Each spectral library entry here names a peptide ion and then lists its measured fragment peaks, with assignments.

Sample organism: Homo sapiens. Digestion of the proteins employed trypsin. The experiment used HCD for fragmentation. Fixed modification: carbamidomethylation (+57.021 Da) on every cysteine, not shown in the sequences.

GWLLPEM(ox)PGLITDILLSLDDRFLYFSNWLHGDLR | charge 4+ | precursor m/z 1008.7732
110.072 ... 16 imm. H
130.065 ... 48
132.081 ... 55
155.081 ... 46 int(PG)
159.091 ... 63 imm. W
175.119 ... 41 y1
187.086 ... 48
196.060 ... 18
199.107 ... 82 int(PE-CO)
199.180 ... 30
216.113 ... 126 a2
227.102 ... 261 int(PE)
240.134 ... 80
244.108 ... 1000 b2
268.165 ... 75 int(PGL)
277.085 ... 27 int(EM(ox))
282.144 ... 24
288.202 ... 492 y2
299.158 ... 20 y5^2
310.141 ... 71
312.171 ... 83
330.165 ... 18 int(ITD)
353.253 ... 43
356.126 ... 30 int(PEM(ox)-H2O)
357.191 ... 695 b3
374.137 ... 505 int(PEM(ox))
376.135 ... 28
381.249 ... 36 int(PGLI)
415.201 ... 24 int(M(ox)PGL)
442.281 ... 26 a4
460.250 ... 45 y4
464.287 ... 18
470.276 ... 58 b4
487.221 ... 32 int(LPEM(ox))
528.213 ... 19 int(PEM(ox)PG)
528.285 ... 15
577.297 ... 35
579.308 ... 16
597.313 ... 135 y5
613.301 ... 23
641.295 ... 62 int(PEM(ox)PGL)
690.382 ... 17
710.396 ... 68 y6
754.379 ... 44
891.458 ... 27
891.706 ... 63
891.958 ... 65
896.471 ... 24 y7
912.469 ... 63 y14^2
919.977 ... 29
920.229 ... 25
937.825 ... 16
969.982 ... 96 y15^2
970.479 ... 135 y15^2 13C
1010.506 ... 28 y8
1027.496 ... 23 y16^2
1058.228 ... 22
1063.896 ... 67 y27^3
1064.231 ... 149 y27^3 13C
1083.542 ... 27
1084.540 ... 43
1091.909 ... 38
1092.884 ... 24
1097.547 ... 32 y9
1107.242 ... 25
1112.898 ... 25 y28^3
1113.246 ... 43
1119.560 ... 16
1127.556 ... 88 y18^2
1130.574 ... 16
1155.599 ... 15
1161.601 ... 20
1166.941 ... 47
1176.604 ... 21
1182.608 ... 16
1184.098 ... 92 y19^2
1188.275 ... 88 y30^3
1205.311 ... 19
1225.964 ... 17 y31^3
1226.635 ... 68
1240.648 ... 75 y20^2
1242.124 ... 30
1245.628 ... 16
1297.190 ... 62 y21^2
1354.697 ... 49 y22^2
1396.707 ... 20 y23-NH3^2
1405.218 ... 172 y23^2
1407.691 ... 33 y11
1451.749 ... 17
1452.251 ... 44
1453.229 ... 26
1461.762 ... 112 y24^2
1518.300 ... 25 y25^2
1546.815 ... 29 y26^2
1547.319 ... 70 y26^2 13C
1586.822 ... 39 y27-NH3^2
1595.345 ... 285 y27^2
1637.353 ... 28
1638.822 ... 28
1669.357 ... 23
Match confidence: 99%

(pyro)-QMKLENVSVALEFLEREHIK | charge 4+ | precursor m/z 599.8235
129.066 ... 80
129.102 ... 1000 y1-H2O
130.086 ... 264 y1-NH3
136.075 ... 79
141.102 ... 91
143.118 ... 73
147.112 ... 312 y1
153.065 ... 114
157.133 ... 187
159.076 ... 87
159.112 ... 270
170.092 ... 212
171.076 ... 293
171.113 ... 94
185.128 ... 123
186.123 ... 114
187.071 ... 101
187.108 ... 201
187.144 ... 92
215.138 ... 85
218.095 ... 148
219.080 ... 269
240.097 ... 150
242.186 ... 115 y2-H2O
243.134 ... 151
244.092 ... 488
258.108 ... 114
258.144 ... 155 int(SVA)
260.196 ... 200 y2
314.171 ... 95 int(ALE)
315.166 ... 236
341.080 ... 101
341.145 ... 100
343.161 ... 196 int(ENV)
351.236 ... 81
357.175 ... 77 int(LEN)
371.239 ... 185
389.251 ... 300
406.705 ... 68
439.708 ... 89
448.220 ... 124 b8-H2O^2
448.713 ... 113 b8-NH3^2
457.225 ... 76 b8^2
466.245 ... 154 b4-H2O
482.206 ... 107
484.257 ... 318 b4
513.771 ... 170
517.345 ... 269
527.768 ... 94
536.299 ... 181 y8^2
549.289 ... 131
555.360 ... 90
563.289 ... 165
613.297 ... 223 b5
630.429 ... 264
642.346 ... 79
647.608 ... 70
656.341 ... 123
657.363 ... 367 y10^2
671.419 ... 363
679.124 ... 72
682.322 ... 72
682.401 ... 109 y5
683.878 ... 99 y11-H2O^2
692.881 ... 828 y11^2
701.465 ... 565
710.317 ... 394 b6-NH3
727.342 ... 591 b6
742.415 ... 230 y12^2
742.465 ... 494
760.090 ... 156
785.931 ... 450 y13^2
798.422 ... 84
809.389 ... 98 b7-NH3
811.437 ... 134 y6
812.406 ... 71
814.547 ... 142
825.450 ... 76
826.408 ... 159 b7
830.423 ... 130
839.433 ... 128
855.539 ... 737
868.802 ... 68
894.944 ... 183
895.439 ... 257 b8-H2O
903.951 ... 169
913.451 ... 127
924.523 ... 218 y7
941.453 ... 76
959.481 ... 74
968.483 ... 74
974.970 ... 87
988.512 ... 81
1023.587 ... 76
1071.590 ... 279 y8
1125.571 ... 116 b19^2
1200.637 ... 203 y9
1238.664 ... 75
1313.726 ... 90 y10
1384.772 ... 87
Match confidence: 99%

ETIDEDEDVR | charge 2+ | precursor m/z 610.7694
101.071 ... 22
102.055 ... 123 a1
110.072 ... 20
120.081 ... 36
129.102 ... 86
136.076 ... 95
137.104 ... 11
137.116 ... 35
140.071 ... 57
143.118 ... 11
147.113 ... 30
155.126 ... 29
158.081 ... 28
167.056 ... 96
167.081 ... 12
175.119 ... 92 y1
185.092 ... 84
187.071 ... 22
187.144 ... 59
195.075 ... 30
201.124 ... 31
203.102 ... 125 a2
213.087 ... 169 b2-H2O
215.139 ... 52
217.081 ... 29
221.084 ... 30
225.042 ... 23
229.118 ... 79
231.097 ... 106 b2
239.094 ... 313
241.087 ... 13
243.133 ... 10
245.077 ... 89
249.157 ... 27
259.093 ... 12
274.187 ... 256 y2
280.166 ... 53
285.009 ... 70
298.176 ... 29
299.061 ... 276
301.059 ... 28
303.020 ... 26
304.162 ... 12
308.161 ... 59
326.171 ... 72 b3-H2O
344.975 ... 12
355.069 ... 1000
357.068 ... 128
358.158 ... 28 int(IDE)
360.105 ... 12 int(DED)
371.100 ... 38
373.080 ... 215
375.075 ... 26
389.214 ... 47 y3
395.195 ... 28
415.036 ... 89
418.995 ... 87
441.200 ... 50 b4-H2O
489.055 ... 37
495.718 ... 30 y8^2
518.258 ... 75 y4
537.922 ... 13
626.289 ... 13
633.283 ... 192 y5
739.817 ... 11
742.344 ... 18
744.315 ... 37 y6-H2O
762.325 ... 178 y6
767.845 ... 12
800.301 ... 22
846.424 ... 10
859.337 ... 41 y7-H2O
877.352 ... 502 y7
990.438 ... 168 y8
993.496 ... 31
Match confidence: 99%